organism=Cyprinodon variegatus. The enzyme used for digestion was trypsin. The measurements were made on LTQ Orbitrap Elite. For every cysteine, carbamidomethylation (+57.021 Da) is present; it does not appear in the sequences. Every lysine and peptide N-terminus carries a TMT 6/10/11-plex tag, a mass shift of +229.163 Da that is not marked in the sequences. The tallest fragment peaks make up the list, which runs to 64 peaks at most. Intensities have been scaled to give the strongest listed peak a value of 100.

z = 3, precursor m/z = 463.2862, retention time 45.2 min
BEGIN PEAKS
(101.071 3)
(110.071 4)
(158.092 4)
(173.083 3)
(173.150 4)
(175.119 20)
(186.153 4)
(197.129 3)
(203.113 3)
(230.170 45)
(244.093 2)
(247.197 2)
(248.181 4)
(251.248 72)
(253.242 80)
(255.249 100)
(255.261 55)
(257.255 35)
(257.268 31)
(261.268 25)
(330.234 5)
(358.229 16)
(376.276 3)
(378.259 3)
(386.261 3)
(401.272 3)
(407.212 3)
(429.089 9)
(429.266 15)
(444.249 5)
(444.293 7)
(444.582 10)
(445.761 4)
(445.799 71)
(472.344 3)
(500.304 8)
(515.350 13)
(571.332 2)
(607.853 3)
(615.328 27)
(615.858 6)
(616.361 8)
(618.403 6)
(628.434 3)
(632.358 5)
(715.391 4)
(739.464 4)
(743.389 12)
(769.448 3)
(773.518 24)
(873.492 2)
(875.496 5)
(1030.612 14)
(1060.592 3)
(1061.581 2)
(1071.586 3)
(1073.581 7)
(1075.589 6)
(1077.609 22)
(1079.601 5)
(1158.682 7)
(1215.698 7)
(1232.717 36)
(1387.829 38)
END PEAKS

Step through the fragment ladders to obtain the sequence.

The 3+ precursor ion, m/z 463.2862, has neutral mass 1386.837 Da.

y series read C-terminus first; origin at water plus a proton (19.018):
y1 175.119: +156.101 = R
y 773.518: +598.399 = an unread stretch
y 1030.612: +257.094 = a gap that may be C(+57.02) + P, or E + Q (this step gives no order)
From the final y ion to the full peptide (MH+): 357.23 = Q with the terminal +229.16

The b-ion series, read from the N-terminus, with a start of 1.007 (one proton):
b1 358.229: +357.222 = Q with the terminal +229.16
b2 429.266: +71.037 = A
b3 500.304: +71.038 = A
b4 615.328: +115.024 = D
b5 743.389: +128.061 = Q
Taking water and the last b ion from MH+ leaves 626.44 = an unread stretch

Across the two ladders, b 743.389 to the complement of y 175.119: 470.34 = a gap that may be K(+229.16) + L/I (this step gives no order)

These singly charged ions give only part of the sequence: QAADQ<470.34>R.

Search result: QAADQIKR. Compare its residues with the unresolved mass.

470.34 = IK(+229.16) (calculated 470.342)
Whole peptide: calculated 1386.835 Da, measured 1386.837.

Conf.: high
Annotated peaks:
* 101.071 = imm. Q
* 158.092 = y1-NH3
* 175.119 = y1
* 230.170 = tag ion
* 330.234 = a1
* 358.229 = b1
* 401.272 = a2
* 429.266 = b2
* 500.304 = b3
* 515.350 = y2-NH3
* 615.328 = b4
* 628.434 = y3-NH3
* 715.391 = a5
* 743.389 = b5
* 773.518 = y4
* 1030.612 = y7